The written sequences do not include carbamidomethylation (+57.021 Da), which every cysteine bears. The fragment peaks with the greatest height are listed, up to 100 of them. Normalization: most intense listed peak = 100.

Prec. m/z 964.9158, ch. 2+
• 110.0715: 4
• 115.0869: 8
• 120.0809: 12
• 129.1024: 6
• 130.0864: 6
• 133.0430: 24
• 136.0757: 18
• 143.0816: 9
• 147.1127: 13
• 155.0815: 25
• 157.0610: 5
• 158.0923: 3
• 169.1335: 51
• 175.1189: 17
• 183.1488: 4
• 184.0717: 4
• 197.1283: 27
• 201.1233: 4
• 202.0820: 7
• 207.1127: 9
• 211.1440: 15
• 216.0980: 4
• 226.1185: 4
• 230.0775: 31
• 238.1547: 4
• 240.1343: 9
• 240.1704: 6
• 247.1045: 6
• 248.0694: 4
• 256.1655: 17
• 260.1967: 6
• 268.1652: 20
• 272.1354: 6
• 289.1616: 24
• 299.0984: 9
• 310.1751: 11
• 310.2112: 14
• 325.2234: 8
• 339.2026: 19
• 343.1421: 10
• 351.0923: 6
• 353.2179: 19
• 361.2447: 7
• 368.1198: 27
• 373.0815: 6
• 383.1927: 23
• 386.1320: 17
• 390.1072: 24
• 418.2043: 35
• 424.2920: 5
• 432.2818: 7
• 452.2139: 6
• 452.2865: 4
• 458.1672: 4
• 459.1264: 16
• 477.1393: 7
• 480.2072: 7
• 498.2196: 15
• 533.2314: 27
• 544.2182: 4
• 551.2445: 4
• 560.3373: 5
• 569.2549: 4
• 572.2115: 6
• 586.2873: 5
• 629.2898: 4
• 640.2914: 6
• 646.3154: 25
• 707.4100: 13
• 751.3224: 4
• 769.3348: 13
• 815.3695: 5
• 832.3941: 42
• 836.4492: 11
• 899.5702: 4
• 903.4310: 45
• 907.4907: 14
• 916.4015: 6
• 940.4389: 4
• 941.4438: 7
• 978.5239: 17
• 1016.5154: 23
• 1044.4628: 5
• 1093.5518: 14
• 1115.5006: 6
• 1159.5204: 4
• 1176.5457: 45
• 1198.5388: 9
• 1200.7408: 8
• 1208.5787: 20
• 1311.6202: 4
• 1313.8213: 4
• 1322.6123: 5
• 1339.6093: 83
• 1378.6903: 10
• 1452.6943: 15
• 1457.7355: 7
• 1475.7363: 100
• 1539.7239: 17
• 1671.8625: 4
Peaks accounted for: 175.1189 [y1] | 289.1616 [y2] | 418.2043 [y3] | 533.2314 [y4] | 646.3154 [y5] | 832.3941 [y6] | 903.4310 [y7] | 1016.5154 [y8] | 1176.5457 [y9] | 1339.6093 [y10] | 1452.6943 [y11] | 1539.7239 [y12] | 230.0775 [b2] | 390.1072 [b3] | 477.1393 [b4] | 158.0923 [y1-17] | 272.1354 [y2-17] | 629.2898 [y5-17] | 815.3695 [y6-17] | 1159.5204 [y9-17] | 373.0815 [b3-17] | 459.1264 [b4-18] | 572.2115 [b5-18] | 202.0820 [a2] | 133.0430 [C(cam) immonium] | 136.0757 [Y immonium]
Candidate sequences: {"NDCSIYCLAWLDENR": 0.99}
Modifications: only the fixed ones
Calculated monoisotopic mass: 1927.8193 Da
Precursor mass error: -1.2 ppm
Explained intensity: 41%
Cleavages seen: 13 of 14
Neutral mass: 1927.817 Da
Stretches of unproven order: N1-D2

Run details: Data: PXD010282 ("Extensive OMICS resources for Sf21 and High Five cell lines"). Organisms in this study: Spodoptera frugiperda and Trichoplusia ni. Sample conditions: strain: Sf21; material: cells; extract: tryptic peptides, high pH reversed-phase prefractionated; method: MaxQuant Andromeda peak list, HCD FTMS. The proteins underwent trypsin digestion. Note that fragments of known charge are reported as if singly charged.